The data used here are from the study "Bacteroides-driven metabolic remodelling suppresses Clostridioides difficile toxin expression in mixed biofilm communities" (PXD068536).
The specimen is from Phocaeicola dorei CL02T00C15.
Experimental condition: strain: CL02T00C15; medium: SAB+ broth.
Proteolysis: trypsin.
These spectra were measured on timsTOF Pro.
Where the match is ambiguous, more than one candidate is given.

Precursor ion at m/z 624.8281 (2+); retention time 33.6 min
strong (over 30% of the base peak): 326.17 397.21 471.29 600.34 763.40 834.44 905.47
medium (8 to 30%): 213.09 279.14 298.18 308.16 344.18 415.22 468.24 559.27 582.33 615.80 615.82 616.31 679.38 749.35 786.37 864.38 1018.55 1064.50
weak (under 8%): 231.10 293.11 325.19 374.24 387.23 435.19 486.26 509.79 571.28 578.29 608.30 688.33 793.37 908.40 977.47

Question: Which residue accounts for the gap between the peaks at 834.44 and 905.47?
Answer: The interval measures 71.03 and matches alanine (A), residue mass 71.04.

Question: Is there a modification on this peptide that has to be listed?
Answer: No.

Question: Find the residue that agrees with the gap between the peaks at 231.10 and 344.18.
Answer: Taking the difference yields 113.08, in agreement with leucine or isoleucine (L/I), residue mass 113.08.

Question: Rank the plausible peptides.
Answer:
#1 ETIAAYEPQVK (0.99)

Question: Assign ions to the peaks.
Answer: y7 at 834.44; y6 at 763.40; y4 at 471.29; y8 at 905.47; b3-H2O at 326.17; b4-H2O at 397.21; y5 at 600.34; b4 at 415.22; b5-H2O at 468.24; y9 at 1018.55; precursor-NH3^2+ at 616.31; y5-H2O at 582.33; b3 at 344.18; precursor-H2O^2+ at 615.82; b2-H2O at 213.09; b2 at 231.10; a4 at 387.23; y3 at 374.24; b5 at 486.26; internal AAYE at 435.19; y9^2+ at 509.79; internal YE at 293.11